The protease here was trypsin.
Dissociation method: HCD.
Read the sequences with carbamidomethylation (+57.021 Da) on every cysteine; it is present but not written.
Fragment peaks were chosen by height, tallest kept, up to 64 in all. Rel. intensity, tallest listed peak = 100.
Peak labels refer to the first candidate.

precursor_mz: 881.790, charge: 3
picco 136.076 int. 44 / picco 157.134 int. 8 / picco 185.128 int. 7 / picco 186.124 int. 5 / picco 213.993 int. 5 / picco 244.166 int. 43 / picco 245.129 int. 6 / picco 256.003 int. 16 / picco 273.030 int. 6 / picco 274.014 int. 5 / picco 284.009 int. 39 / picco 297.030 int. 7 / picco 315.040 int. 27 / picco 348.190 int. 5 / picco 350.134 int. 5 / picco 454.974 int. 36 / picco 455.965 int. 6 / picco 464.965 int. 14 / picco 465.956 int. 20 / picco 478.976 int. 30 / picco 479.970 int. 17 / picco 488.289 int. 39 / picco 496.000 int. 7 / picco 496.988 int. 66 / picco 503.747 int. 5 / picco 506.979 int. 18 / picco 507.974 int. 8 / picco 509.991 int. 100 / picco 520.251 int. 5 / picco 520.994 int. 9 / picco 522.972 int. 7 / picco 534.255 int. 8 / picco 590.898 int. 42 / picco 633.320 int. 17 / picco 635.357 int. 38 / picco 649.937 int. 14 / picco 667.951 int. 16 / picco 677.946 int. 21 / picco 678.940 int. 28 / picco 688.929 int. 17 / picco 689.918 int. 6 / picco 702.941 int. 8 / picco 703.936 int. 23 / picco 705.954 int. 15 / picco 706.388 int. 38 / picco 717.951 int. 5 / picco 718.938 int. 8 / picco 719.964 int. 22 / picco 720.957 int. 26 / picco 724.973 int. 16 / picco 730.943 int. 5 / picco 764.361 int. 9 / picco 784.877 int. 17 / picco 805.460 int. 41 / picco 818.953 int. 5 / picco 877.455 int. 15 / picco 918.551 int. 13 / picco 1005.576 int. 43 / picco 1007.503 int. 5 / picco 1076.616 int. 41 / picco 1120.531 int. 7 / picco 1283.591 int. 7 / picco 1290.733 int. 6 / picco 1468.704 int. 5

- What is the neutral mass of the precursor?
  2642.348 Da; that is (m/z − 1.00728) times 3.

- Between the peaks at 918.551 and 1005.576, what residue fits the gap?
  With a residue mass of 87.032, serine (S) matches the gap of 87.025.

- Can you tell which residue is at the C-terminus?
  Lysine [K].

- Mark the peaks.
  y2 244.166
y4 488.289
y5 635.357
y6 706.388
y7 805.460
y8 918.551
y9 1005.576
y10 1076.616
b2 185.128
b3 348.190
b5 534.255
b6 633.320
b7 764.361
b8 877.455
b10 1120.531
b11 1283.591
b13 1468.704
a2 157.134
int. YGE 350.134
immonium Y 136.076

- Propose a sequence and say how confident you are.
  ALYGEVMLENYANVASLVAFPFPK
Confidence: 99%
Lower-ranked matches: none

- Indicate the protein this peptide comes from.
  Zinc finger protein 621 (ZNF621, Q6ZSS3), residues 34 to 57.

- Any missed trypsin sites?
  The peptide contains none.

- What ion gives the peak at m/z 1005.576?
  Assignment for m/z 1005.576: y9, i.e. the last 9 residues (SLVAFPFPK), charge 1+.

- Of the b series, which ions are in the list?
  b2, b3, b5, b6, b7, b8, b10, b11 and b13.